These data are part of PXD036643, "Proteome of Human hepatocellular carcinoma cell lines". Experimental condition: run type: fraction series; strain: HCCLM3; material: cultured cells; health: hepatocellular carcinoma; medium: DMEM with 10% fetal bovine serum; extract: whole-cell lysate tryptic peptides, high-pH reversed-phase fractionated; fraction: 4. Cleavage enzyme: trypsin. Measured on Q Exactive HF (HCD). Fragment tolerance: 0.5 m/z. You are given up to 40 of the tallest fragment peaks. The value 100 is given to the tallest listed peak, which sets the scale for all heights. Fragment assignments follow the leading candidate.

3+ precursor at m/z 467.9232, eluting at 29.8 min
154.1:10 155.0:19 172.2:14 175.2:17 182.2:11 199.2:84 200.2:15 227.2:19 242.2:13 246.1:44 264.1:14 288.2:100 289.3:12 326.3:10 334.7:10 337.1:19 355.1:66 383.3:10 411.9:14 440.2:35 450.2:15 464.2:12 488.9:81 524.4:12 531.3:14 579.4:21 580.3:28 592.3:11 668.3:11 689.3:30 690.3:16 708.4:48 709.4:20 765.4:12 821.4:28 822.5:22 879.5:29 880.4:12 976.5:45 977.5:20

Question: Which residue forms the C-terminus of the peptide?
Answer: Arginine (R).

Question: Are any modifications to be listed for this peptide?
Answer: No, none to report.

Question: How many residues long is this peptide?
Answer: 13 residues.

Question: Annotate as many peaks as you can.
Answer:
175.2 → y1
288.2 → y2
531.3 → y4
668.3 → y5
334.7 → y5²⁺
765.4 → y6
383.3 → y6²⁺
411.9 → y7²⁺
879.5 → y8
440.2 → y8²⁺
976.5 → y9
488.9 → y9²⁺
524.4 → y10²⁺
227.2 → b2
355.1 → b3
579.4 → y11-H2O²⁺
199.2 → a2
580.3 → b6 or y11-NH3²⁺
880.4 → y8 M+1
977.5 → y9 M+1

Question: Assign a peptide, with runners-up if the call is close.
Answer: LLQAPGGPHQDLR
Certainty: 99%

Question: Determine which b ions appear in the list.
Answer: b2 and b3.